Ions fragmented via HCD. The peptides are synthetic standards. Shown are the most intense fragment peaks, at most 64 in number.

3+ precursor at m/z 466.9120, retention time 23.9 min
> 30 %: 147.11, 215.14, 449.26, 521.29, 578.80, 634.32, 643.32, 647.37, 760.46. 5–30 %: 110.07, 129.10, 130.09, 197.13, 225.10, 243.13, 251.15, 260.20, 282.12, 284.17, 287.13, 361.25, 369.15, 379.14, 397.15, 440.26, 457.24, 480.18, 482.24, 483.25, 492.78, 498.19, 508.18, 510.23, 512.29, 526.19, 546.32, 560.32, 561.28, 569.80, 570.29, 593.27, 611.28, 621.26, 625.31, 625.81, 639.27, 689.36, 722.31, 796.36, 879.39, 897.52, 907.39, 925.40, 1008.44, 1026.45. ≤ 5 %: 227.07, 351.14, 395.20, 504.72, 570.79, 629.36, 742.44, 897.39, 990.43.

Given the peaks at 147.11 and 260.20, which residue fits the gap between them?
Observed 113.09, residue mass 113.08, matched to leucine or isoleucine (L/I).

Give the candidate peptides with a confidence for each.
LEDGSHLTGQTLK
Match probability: 0.99
Not ruled out: none close

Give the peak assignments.
a2 at 215.14, y11^2 at 578.80, y6 at 647.37, y12-H2O^2 at 634.32, y12^2 at 643.32, y7 at 760.46, y1 at 147.11, y10^2 at 521.29, y8^2 at 449.26, b2 at 243.13, y5 at 546.32, immonium H at 110.07, y1-H2O at 129.10, y1-NH3 at 130.09, y2 at 260.20, int. DGSH at 397.15, y11-NH3^2 at 570.29, y11-H2O^2 at 569.80, b6 at 639.27, a6 at 611.28, y3 at 361.25, y9^2 at 492.78, b6-H2O at 621.26, int. GSH at 282.12, int. HL at 251.15, y10-H2O^2 at 512.29, int. SH at 225.10, y8 at 897.52, y8-H2O^2 at 440.26, int. TGQ at 287.13, y6-H2O at 629.36, int. GSHL at 395.20, y7-H2O at 742.44

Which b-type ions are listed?
b2 and b6.

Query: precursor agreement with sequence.
Calculation gives m/z 466.9123, hence an error of -0.6 ppm.